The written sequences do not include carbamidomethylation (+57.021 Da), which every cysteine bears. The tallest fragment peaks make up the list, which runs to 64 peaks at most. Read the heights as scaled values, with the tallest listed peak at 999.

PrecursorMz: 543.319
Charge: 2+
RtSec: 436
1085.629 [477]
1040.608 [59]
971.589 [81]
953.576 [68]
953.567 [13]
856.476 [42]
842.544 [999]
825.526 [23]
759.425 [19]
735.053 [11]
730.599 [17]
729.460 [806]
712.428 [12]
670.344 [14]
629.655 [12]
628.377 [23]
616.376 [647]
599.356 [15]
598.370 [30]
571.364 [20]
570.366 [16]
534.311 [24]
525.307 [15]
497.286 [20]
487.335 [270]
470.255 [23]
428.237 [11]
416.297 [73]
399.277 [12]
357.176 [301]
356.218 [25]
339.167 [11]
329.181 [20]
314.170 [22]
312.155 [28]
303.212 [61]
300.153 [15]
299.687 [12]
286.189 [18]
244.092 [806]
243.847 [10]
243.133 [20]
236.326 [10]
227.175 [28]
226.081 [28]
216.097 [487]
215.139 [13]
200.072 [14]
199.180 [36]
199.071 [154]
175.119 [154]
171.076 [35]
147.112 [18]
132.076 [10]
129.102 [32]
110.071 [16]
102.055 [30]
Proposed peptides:
1. DQLIEALKR (favoured, 75%)
Ions assigned: E immonium (102.055), y1 (175.119), internal LI-CO (199.180), internal IE-CO (215.139), a2 (216.097), b2-H2O (226.081), internal LI (227.175), internal IE (243.133), b2 (244.092), y2-NH3 (286.189), y5-H2O++ (299.687), y2 (303.212), internal IEA (314.170), a3 (329.181), b3-H2O (339.167), internal LIE (356.218), b3 (357.176), y3 (416.297), b4 (470.255), y4 (487.335), p-H2O++ (534.311), y5-H2O (598.370), y5-NH3 (599.356), y5 (616.376), b6 (670.344), y6-NH3 (712.428), y6 (729.460), y7 (842.544), y8-NH3 (953.576), p (1085.629)

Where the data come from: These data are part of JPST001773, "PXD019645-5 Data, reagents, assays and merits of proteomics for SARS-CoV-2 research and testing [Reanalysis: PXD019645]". Digest: trypsin. Instrument | Orbitrap Fusion Lumos.